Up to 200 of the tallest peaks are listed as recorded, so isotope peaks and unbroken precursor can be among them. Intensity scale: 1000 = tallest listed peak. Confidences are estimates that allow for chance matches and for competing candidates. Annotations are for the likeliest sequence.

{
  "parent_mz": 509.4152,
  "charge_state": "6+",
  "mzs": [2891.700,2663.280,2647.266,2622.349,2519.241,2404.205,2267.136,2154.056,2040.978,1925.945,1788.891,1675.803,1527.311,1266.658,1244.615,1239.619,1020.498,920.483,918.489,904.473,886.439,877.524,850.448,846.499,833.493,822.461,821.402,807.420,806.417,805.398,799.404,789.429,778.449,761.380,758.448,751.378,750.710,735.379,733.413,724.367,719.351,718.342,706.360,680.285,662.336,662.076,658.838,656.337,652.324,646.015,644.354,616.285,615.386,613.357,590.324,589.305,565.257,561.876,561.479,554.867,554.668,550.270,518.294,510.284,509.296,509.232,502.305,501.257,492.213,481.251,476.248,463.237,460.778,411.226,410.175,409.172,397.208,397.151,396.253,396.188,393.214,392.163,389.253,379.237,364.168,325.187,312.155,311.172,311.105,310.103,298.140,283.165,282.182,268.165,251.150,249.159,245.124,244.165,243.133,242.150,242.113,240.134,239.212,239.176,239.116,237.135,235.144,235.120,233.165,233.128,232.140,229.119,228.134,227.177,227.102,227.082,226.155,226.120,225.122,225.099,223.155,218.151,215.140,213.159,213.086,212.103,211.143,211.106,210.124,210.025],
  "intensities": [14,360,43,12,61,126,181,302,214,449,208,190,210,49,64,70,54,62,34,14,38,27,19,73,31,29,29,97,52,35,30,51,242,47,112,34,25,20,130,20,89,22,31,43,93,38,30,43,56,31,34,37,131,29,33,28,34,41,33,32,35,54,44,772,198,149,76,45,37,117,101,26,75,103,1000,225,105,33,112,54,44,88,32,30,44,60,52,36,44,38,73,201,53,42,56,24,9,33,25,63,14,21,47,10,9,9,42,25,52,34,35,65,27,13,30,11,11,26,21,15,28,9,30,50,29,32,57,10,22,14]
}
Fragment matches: b3 (242.15); b4-CH4SO (325.19); y3 (389.25); y4 (518.29); y10++ (652.32); y6 (761.38); y15-NH3++ (886.44); y14 (1675.80); y15 (1788.89); y16 (1925.95); y17 (2040.98); y18 (2154.06); y19 (2267.14); y20 (2404.21); y21 (2519.24); y23 (2663.28)
Putative peptide: AIGM[Oxidation]GSDHLLDHLLSGDRDRDQDETIR (99%)
Mods: oxidation on M4; Elemental formula: C124H203N41O47S; Explained intensity: 24%; Bonds covered: 14 of 26; From protein: Phosphoglycolate phosphatase (gph1, A0ABY3YVZ8); Residues: 45-71; Taxon: Streptomyces rimosus; Measured neutral mass: 3050.448 Da

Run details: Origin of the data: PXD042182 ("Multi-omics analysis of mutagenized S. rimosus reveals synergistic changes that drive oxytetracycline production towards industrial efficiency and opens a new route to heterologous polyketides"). Material from Streptomyces rimosus subsp. rimosus was analysed. Sample details: material: cells. Protease: trypsin. The peptides were measured on Q Exactive HF. Multiply charged fragments may be listed at their singly charged m/z, since the data were charge-deconvoluted.